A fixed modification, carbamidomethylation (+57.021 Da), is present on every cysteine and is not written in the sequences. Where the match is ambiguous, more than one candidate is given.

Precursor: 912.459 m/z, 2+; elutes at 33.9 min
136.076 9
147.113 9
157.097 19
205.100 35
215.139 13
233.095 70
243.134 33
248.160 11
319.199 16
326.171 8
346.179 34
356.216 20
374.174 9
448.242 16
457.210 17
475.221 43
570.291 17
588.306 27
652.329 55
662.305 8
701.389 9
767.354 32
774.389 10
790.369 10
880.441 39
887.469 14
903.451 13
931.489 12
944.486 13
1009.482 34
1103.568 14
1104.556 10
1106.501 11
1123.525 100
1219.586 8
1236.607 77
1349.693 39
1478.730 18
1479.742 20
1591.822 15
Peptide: TMLELLNQ(deam)LDGFEATK (confidence 0.99)
Modified residues: deamidation on Q8
Elemental formula: C80H130N18O28S
Protein's organism: Homo sapiens
Neutral mass: 1822.903 Da
Peak identities:
136.076 9 ?
147.113 9 y1+
157.097 19 ?
205.100 35 a2+
215.139 13 internal-LE-CO
233.095 70 b2+
243.134 33 internal-LE
248.160 11 y2+
319.199 16 y3+
326.171 8 ?
346.179 34 b3+
356.216 20 internal-LEL
374.174 9 internal-MLE
448.242 16 y4+
457.210 17 b4-H2O+
475.221 43 b4+
570.291 17 b5-H2O+
588.306 27 b5+
652.329 55 y6+
662.305 8 ?
701.389 9 b6+
767.354 32 y7+
774.389 10 ?
790.369 10 ?
880.441 39 y8+
887.469 14 ?
903.451 13 precursor-H2O++
931.489 12 ?
944.486 13 ?
1009.482 34 y9+
1103.568 14 ?
1104.556 10 ?
1106.501 11 y10-NH3+
1123.525 100 y10+
1219.586 8 y11-NH3+
1236.607 77 y11+
1349.693 39 y12+
1478.730 18 y13+
1479.742 20 y13+ M+1
1591.822 15 y14+

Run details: In terms of species, the sample is from Homo sapiens. Conditions of this sample: run type: fraction series; strain: HEK293; material: cells; fraction: 06. Peptides were produced with trypsin as the protease. How were the ions fragmented? By HCD.